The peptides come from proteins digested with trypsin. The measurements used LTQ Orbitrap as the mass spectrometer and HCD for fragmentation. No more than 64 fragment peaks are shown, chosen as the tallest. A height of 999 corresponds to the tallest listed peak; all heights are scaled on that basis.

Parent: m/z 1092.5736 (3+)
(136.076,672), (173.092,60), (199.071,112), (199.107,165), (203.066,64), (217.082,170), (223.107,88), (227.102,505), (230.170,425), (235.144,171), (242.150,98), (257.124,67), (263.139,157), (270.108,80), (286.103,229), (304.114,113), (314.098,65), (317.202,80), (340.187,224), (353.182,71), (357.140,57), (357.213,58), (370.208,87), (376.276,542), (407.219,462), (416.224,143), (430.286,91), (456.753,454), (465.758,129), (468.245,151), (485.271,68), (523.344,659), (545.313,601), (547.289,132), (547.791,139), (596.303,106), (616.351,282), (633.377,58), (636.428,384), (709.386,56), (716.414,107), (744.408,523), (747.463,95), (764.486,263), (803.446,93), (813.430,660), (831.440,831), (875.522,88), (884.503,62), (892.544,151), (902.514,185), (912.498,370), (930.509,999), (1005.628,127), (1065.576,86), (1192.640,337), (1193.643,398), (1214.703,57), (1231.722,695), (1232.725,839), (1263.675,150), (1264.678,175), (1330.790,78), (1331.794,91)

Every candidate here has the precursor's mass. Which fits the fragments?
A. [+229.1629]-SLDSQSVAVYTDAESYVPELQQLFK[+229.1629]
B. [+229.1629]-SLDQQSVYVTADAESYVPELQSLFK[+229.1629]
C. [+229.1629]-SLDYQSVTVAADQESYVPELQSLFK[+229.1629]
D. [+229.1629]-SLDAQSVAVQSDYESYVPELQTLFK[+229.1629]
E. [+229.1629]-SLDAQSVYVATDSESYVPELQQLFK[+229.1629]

Answer: E ([+229.1629]-SLDAQSVYVATDSESYVPELQQLFK[+229.1629]). How many b and y ions does each candidate match? 11 for A, 6 for B, 6 for C, 10 for D and 17 for E.

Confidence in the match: 0.99
Ion assignments:
Y immonium	136.076
AT internal	173.092
TD-H2O internal	199.071
PE-CO internal	199.107
DS internal	203.066
TD internal	217.082
PE internal	227.102
intact tag	230.170
VY-CO internal	235.144
LQ internal	242.150
QQ internal	257.124
VY internal	263.139
TDS-H2O internal	286.103
TDS internal	304.114
b1	317.202
PEL internal	340.187
LQQ internal	370.208
y1	376.276
b2	430.286
PELQ internal	468.245
y2	523.344
b3	545.313
PELQQ internal	596.303
b4	616.351
y3	636.428
PELQQL internal	709.386
a5	716.414
b5	744.408
y4-NH3	747.463
y4	764.486
a6	803.446
b6-H2O	813.430
b6	831.440
y5-NH3	875.522
y5	892.544
a7	902.514
b7-H2O	912.498
b7	930.509
y6	1005.628
b9	1192.640
b9+i	1193.643
y8-NH3	1214.703
y8	1231.722
y8+i	1232.725
b10	1263.675
b10+i	1264.678
y9	1330.790
y9+i	1331.794